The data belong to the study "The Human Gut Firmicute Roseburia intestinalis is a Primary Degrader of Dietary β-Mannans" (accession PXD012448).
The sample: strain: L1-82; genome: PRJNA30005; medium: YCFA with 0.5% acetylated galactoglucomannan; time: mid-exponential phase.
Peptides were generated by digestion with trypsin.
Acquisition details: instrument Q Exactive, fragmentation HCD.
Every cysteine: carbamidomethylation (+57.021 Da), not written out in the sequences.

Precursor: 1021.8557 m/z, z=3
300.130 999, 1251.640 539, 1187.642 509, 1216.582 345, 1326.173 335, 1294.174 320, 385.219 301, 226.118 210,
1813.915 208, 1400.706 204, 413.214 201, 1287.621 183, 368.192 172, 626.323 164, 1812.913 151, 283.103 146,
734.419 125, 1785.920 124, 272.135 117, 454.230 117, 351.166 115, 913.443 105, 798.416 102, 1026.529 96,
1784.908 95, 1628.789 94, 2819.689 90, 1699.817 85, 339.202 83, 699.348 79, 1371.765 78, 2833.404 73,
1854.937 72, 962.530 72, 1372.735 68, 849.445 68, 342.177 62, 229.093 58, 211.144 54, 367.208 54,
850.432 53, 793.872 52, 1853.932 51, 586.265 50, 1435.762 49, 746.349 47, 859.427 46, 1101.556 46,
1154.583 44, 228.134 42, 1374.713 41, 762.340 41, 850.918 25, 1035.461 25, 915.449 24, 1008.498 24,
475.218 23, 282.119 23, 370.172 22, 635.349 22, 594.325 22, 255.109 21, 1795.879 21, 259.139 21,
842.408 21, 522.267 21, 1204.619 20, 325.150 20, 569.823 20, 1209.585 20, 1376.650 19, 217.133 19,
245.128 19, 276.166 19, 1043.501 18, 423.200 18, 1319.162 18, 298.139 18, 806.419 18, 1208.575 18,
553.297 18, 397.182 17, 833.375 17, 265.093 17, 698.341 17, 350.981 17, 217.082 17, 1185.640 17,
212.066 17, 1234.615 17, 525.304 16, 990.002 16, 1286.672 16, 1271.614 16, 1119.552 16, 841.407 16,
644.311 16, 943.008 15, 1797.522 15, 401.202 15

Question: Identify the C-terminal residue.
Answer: The residue is arginine (R).

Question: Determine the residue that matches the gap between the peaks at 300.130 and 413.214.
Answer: The spacing comes out at 113.084. That corresponds to leucine or isoleucine (L/I), residue mass 113.084.

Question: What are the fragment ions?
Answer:
211.144,int IP
217.133,int PF-CO
226.118,int PQ
228.134,int NI
229.093,int NN
245.128,int PF
259.139,y2-NH3
272.135,a3
276.166,y2
282.119,b3-H2O
283.103,b3-NH3
300.130,b3
339.202,int IPQ
342.177,int NNI
385.219,a4
413.214,b4
423.200,y3
454.230,int PQLD
475.218,int PFTE
522.267,y4-CH4SO
553.297,int PQLDV
586.265,y4
594.325,y10-CH4SO^2
626.323,y10^2
635.349,y5-CH4SO
699.348,y5
734.419,y6-CH4SO
798.416,y6
841.407,b15-H2O^2
849.445,y7-CH4SO
913.443,y7
962.530,y8-CH4SO
1026.529,y8
1154.583,y9
1187.642,y10-CH4SO
1234.615,y10-NH3
1251.640,y10
1294.174,y22-CH4SO^2
1326.173,y22^2
1371.765,y12-CH4SO
1435.762,y12
1628.789,b14
1699.817,b15
1784.908,a16
1785.920,a16 13C
1795.879,b16-NH3
1812.913,b16
1813.915,b16 13C

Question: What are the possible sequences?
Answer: ANNIPFTEVERLEDAIPQLDVLYM[Oxidation]TR (99%)

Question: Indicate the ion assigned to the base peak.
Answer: For m/z 300.130, the assignment is b3: the first 3 residues (ANN), charge 1+.